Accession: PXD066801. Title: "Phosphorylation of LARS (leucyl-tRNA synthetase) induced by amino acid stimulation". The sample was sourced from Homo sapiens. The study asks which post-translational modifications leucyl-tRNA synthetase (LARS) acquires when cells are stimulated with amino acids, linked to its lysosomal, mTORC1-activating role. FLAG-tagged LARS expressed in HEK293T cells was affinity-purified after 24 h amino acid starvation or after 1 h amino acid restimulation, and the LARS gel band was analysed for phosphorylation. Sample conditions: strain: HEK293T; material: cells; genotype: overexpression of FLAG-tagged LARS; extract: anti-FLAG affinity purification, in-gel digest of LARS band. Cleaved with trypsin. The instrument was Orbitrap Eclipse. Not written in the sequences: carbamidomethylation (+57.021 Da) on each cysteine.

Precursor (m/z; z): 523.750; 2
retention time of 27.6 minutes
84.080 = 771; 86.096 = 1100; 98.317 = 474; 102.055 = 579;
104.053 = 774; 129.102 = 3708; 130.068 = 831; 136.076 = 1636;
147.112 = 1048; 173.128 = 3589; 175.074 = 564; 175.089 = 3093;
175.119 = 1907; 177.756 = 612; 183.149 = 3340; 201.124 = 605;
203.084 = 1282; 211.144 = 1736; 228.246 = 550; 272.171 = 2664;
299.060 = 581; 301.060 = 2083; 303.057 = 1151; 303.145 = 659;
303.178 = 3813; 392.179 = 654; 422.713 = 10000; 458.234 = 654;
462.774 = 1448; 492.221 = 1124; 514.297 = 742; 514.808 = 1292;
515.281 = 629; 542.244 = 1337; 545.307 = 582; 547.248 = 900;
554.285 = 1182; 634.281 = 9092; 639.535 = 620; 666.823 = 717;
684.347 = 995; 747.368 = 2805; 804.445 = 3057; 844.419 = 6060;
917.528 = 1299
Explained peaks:
86.096 L/I immonium
102.055 E immonium
104.053 M immonium
173.128 int(LS-CO)
175.089 a2
175.119 y1
183.149 int(PL-CO)
201.124 int(LS)
203.084 b2
211.144 int(PL)
303.178 y2
422.713 y7++
458.234 y8++
542.244 int(PLSED)
547.248 y4
634.281 y5
747.368 y6
844.419 y7
Candidates:
1) MAPLSEDQR [99%]
PTMs: none
Theoretical neutral mass: 1045.4862 Da
Cleavages seen: 7 of 8
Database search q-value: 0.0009
Taxon: Homo sapiens
Neutral mass: 1045.485 Da
Termini: one end was not made by the enzyme
Order taken from the database: E6-D7